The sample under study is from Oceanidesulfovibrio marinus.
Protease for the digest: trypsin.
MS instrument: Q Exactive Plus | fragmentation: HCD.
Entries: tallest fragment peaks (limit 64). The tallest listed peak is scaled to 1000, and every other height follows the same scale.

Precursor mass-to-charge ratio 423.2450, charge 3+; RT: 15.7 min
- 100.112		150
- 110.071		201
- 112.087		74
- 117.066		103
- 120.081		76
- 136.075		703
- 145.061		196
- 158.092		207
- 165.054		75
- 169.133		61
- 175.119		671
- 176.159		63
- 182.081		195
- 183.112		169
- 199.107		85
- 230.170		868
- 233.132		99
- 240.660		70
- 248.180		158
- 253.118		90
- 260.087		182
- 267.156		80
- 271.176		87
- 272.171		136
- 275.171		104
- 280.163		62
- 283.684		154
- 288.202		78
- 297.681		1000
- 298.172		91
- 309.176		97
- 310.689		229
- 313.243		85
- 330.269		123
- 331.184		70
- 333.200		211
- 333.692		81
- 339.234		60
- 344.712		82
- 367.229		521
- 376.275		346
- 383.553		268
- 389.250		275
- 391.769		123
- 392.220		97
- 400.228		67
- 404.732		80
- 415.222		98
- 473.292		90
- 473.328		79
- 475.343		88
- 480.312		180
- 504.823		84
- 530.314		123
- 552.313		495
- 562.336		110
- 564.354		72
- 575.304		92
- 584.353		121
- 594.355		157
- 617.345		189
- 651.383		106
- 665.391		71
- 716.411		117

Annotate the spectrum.
175.119 is y1 +R, 288.202 is y2 +I, 389.250 is y3 +T, 552.313 is y4 +Y, 651.383 is y5 +V, 504.823 is y6++ +K(tmt), 562.336 is y7++ +D, 145.061 is b2 +SG, 260.087 is b3 +D, 617.345 is b4 +K(tmt), 309.176 is b4++, 716.411 is b5 +V, 158.092 is y1-NH3, 271.176 is y2-NH3, 117.066 is a2, 530.314 is internal GDK(tmt), 112.087 is immonium R-NH3, 136.075 is immonium Y, 230.170 is cleaved tag

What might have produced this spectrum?
SGDK(tmt)VYTIR [0.99]